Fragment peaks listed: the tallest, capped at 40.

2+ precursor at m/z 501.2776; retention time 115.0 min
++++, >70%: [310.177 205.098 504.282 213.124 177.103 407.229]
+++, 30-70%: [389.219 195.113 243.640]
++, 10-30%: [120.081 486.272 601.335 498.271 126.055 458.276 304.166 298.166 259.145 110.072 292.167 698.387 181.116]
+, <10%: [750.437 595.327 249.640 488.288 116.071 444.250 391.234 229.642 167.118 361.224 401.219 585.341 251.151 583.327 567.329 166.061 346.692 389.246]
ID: [+43.0058]-LFPPPPPPP (confidence 0.99)
Mods: carbamylation on the N-terminus | Calculated mass: 1000.5382 Da | Backbone bonds with an ion: 7 of 8 | Species: Homo sapiens | Observed mass: 1000.541 Da | Residues whose order the peaks leave open: L1-F2
Peak assignments:
* 116.071 = y1
* 120.081 = Imm-F
* 195.113 = y2-H2O
* 213.124 = y2
* 292.167 = y3-H2O
* 304.166 = b2
* 310.177 = y3
* 389.219 = y4-H2O
* 401.219 = b3
* 407.229 = y4
* 486.272 = int PPPPP
* 498.271 = b4
* 504.282 = y5
* 567.329 = a5
* 583.327 = int PPPPPP
* 595.327 = b5
* 601.335 = y6
* 698.387 = y7

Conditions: The specimen is from Homo sapiens. Precursor fragmentation: HCD.